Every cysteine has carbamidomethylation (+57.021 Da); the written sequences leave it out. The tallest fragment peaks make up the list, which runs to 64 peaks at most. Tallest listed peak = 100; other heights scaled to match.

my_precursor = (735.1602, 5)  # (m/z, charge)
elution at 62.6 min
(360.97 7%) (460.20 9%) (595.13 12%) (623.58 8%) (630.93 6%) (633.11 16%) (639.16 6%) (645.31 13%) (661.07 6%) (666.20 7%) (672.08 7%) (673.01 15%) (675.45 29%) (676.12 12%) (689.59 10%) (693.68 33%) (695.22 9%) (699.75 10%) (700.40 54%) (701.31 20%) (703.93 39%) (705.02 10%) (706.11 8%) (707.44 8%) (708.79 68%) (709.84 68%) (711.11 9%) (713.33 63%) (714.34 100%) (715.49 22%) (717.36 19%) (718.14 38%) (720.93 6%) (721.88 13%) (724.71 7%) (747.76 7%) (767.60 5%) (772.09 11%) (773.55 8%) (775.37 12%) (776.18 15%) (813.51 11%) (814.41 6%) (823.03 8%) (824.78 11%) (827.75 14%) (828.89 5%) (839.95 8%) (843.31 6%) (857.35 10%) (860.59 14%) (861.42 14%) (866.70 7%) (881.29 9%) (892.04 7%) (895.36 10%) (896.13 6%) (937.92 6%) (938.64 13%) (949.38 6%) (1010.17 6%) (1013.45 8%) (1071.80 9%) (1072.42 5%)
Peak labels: 460.20 -> y4, 645.31 -> y6, 773.55 -> y7, 860.59 -> y8, 718.14 -> y13++, 775.37 -> y14++, 714.34 -> b12++, 892.04 -> b15++, 708.79 -> b18+++, 857.35 -> b22+++, 895.36 -> b23+++, 1071.80 -> b28+++, 843.31 -> y8-NH3
Peptide matches: {"KPLNFHNLPEHVDQLLQVDSEDNESQGQVEGR": "very likely, 90%"}
Modifications: none | Precursor mass error: +0.9 ppm | Share of listed intensity explained: 30% | Cleavages seen: 10 of 31 | Measured neutral mass: 3670.765 Da

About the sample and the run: The peptides come from proteins digested with trypsin. Fragmentation: CID. The fragment scans are low resolution (about ±0.5 m/z).